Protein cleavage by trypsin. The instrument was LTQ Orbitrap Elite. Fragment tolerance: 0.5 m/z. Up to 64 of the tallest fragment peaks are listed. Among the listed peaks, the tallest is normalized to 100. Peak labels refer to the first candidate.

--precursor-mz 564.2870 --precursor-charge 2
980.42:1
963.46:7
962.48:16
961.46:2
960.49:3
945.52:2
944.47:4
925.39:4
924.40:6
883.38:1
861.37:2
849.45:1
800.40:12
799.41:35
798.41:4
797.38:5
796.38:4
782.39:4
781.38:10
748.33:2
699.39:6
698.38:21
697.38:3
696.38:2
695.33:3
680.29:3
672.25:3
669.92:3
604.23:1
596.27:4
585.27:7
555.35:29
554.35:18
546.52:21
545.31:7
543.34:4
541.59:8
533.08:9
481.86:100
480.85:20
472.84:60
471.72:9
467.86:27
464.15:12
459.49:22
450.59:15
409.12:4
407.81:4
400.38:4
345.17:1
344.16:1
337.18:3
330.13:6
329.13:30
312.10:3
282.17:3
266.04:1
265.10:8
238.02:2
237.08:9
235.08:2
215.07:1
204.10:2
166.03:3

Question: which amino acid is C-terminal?
Phenylalanine, written F.

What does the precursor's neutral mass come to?
The m/z less the proton mass (1.00728), all multiplied by 2, is 1126.559 Da.

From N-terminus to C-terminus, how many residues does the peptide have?
9 residues in total.

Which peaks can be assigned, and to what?
* 166.03 = y1
* 204.10 = b2
* 312.10 = y2-NH3
* 329.13 = y2
* 472.84 = b8-H2O++
* 481.86 = b8++
* 543.34 = y4
* 555.35 = precursor-H2O++
* 585.27 = b5
* 672.25 = y5
* 680.29 = b6-H2O
* 698.38 = b6
* 699.39 = b6 M+1
* 781.38 = b7-H2O
* 799.41 = b7
* 800.40 = b7 M+1
* 924.40 = y7
* 925.39 = y7 M+1
* 944.47 = b8-H2O
* 962.48 = b8
* 963.46 = b8 M+1

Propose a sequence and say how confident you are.
AK[Label:2H(4)]HDELTYF
Probability correct: 0.99

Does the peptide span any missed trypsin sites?
The peptide contains none.

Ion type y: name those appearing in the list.
y1, y2, y4, y5 and y7.